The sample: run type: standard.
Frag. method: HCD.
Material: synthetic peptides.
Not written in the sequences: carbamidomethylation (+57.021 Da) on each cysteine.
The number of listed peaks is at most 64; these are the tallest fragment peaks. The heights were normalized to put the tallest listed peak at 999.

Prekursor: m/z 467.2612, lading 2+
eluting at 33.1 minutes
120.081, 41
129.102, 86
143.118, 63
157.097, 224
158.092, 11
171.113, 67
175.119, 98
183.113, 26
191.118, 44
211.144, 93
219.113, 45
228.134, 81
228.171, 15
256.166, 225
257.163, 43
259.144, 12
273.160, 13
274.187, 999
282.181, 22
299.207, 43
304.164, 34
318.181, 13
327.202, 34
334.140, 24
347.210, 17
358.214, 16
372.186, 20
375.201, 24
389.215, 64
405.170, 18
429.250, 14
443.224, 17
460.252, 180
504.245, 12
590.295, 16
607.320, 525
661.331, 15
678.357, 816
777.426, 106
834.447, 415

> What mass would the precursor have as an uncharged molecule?
Computed: 932.508 Da. Method: (m/z − 1.00728) × 2.

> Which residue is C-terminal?
Arginine, symbol R.

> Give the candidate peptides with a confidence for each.
VGVAFADVR, probability 99%

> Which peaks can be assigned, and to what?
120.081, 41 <immonium F>
129.102, 86 <a2>
143.118, 63 <VA-CO internal>
157.097, 224 <b2>
158.092, 11 <y1-NH3>
171.113, 67 <VA internal>
175.119, 98 <y1>
183.113, 26 <none>
191.118, 44 <AF-CO internal>
211.144, 93 <none>
219.113, 45 <AF internal>
228.134, 81 <GVA internal>
228.171, 15 <a3>
256.166, 225 <b3>
257.163, 43 <y2-NH3>
259.144, 12 <none>
273.160, 13 <none>
274.187, 999 <y2>
282.181, 22 <none>
299.207, 43 <a4>
304.164, 34 <y5²⁺>
318.181, 13 <VAF internal>
327.202, 34 <b4>
334.140, 24 <FAD internal>
347.210, 17 <none>
358.214, 16 <none>
372.186, 20 <y3-NH3>
375.201, 24 <GVAF internal>
389.215, 64 <y3>
405.170, 18 <none>
429.250, 14 <none>
443.224, 17 <y4-NH3>
460.252, 180 <y4>
504.245, 12 <none>
590.295, 16 <y5-NH3>
607.320, 525 <y5>
661.331, 15 <y6-NH3>
678.357, 816 <y6>
777.426, 106 <y7>
834.447, 415 <y8>

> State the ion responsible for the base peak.
Assignment for m/z 274.187: y2, i.e. the last 2 residues (VR), charge 1+.

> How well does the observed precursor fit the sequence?
Error -0.1 ppm vs. calculated m/z 467.2613.